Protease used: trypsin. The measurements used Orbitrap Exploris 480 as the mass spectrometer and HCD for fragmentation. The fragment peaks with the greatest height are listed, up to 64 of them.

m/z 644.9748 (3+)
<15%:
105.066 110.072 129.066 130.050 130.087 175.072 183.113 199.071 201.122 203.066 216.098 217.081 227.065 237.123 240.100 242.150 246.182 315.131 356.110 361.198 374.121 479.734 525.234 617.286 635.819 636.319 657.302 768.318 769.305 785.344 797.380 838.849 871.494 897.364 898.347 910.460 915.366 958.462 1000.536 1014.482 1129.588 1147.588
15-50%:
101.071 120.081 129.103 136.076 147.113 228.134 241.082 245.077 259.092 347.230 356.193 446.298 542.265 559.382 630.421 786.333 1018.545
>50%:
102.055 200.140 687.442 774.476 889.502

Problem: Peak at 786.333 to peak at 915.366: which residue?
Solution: Peak-to-peak difference 129.033; matches glutamate (E), residue mass 129.043.

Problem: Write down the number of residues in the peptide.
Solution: Peptide length = 18 residues.

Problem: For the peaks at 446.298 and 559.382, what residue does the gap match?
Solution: Delta = 113.084; match: leucine or isoleucine (L/I) (residue mass 113.084).

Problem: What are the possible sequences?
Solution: NLQGEN[Deamidated]EEEDSGAIVTVK (confidence 90%)

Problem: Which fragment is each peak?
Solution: E immonium (102.06); y7 (687.44); y9 (889.50); a2 (200.14); y8 (774.48); y3 (347.23); Q immonium (101.07); y4 (446.30); y5 (559.38); y1-H2O (129.10); y1 (147.11); b2 (228.13); b3 (356.19); y10 (1018.55); y6 (630.42); internal-EE-H2O (241.08); internal-EE (259.09); b7 (786.33); internal-EN[Deamidated] (245.08); b8 (915.37); internal-EN[Deamidated]E-H2O (356.11); y2 (246.18); y10-H2O (1000.54); internal-SGA (216.10); b7-NH3 (769.31); y1-NH3 (130.09); internal-GA (129.07); internal-EN[Deamidated]E (374.12); y11 (1147.59); b5-NH3 (525.23); internal-VT-H2O (183.11); internal-DS-CO (175.07); internal-EN[Deamidated]-CO (217.08); internal-EN[Deamidated]-H2O (227.07); b8-NH3 (898.35); internal-QGE (315.13); y9-H2O (871.49); internal-DS (203.07); b7-H2O (768.32); internal-VT (201.12); b8-H2O (897.36); y11-H2O (1129.59); internal-LQ (242.15)

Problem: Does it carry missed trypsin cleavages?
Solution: Missed sites: 0.

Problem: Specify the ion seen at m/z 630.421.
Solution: m/z 630.421 is due to y6, that is, the last 6 residues (AIVTVK), charge 1+.

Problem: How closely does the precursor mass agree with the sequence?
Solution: Calculated m/z 644.9726 implies an error of +3.4 ppm.

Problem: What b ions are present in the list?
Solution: b2, b3, b7 and b8.